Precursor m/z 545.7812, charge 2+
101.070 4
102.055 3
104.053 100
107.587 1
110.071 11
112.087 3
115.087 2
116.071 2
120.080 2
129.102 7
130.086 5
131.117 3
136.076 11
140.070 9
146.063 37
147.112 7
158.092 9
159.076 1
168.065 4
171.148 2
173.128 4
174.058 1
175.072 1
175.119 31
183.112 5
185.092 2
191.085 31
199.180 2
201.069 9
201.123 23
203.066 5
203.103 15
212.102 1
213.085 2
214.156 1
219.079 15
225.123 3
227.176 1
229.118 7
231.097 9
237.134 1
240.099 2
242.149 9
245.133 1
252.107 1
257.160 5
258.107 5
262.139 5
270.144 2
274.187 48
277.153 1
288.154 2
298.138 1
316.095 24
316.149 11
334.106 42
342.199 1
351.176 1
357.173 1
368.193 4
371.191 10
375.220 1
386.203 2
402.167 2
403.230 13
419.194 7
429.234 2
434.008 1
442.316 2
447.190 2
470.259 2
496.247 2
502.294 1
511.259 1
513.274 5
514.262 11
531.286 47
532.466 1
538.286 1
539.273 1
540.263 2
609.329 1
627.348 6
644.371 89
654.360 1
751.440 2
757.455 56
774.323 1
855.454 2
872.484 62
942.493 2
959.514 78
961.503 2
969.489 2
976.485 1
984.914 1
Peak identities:
  175.119 y1 +R
  274.187 y2 +V
  403.230 y3 +E
  531.286 y4 +Q
  644.371 y5 +L
  757.455 y6 +I
  872.484 y7 +D
  959.514 y8 +S
  219.079 b2 +MS
  334.106 b3 +D
  447.190 b4 +I
  158.092 y1-17
  257.160 y2-17
  386.203 y3-17
  513.274 y4-18
  514.262 y4-17
  627.348 y5-17
  855.454 y7-17
  942.493 y8-17
  201.069 b2-18
  316.095 b3-18
  191.085 a2
  419.194 a4
  175.072 int(SD-28)
  199.180 int(IL-28)
  201.123 int(DI-28)
  203.066 int(SD)
  214.156 int(LQ-28)
  227.176 int(IL)
  229.118 int(DI)
  240.099 int(QE-18)
  242.149 int(LQ)
  258.107 int(QE)
  298.138 int(SDI-18)
  316.149 int(SDI)
  342.199 int(DIL)
  357.173 int(QEV)
  371.191 int(LQE)
  429.234 int(SDIL)
  470.259 int(DILQ)
  101.070 Imm-Q
  102.055 Imm-E
  104.053 Imm-M
  112.087 Imm-R-17
Assignment: MSDILQEVR, probability 99%
Modifications: none
Chemical formula: C45H79N13O16S
Mass error: -0.9 ppm
Explained intensity: 80%
Bond coverage: 8 of 8
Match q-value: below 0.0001
Source protein: Peptidase M20 dimerisation domain-containing protein (HMPREF9195_00458, A0AA87TFN8)
Neutral mass: 1089.548 Da

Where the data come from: Enzyme used for proteolysis: trypsin. MS/MS acquired on Q Exactive.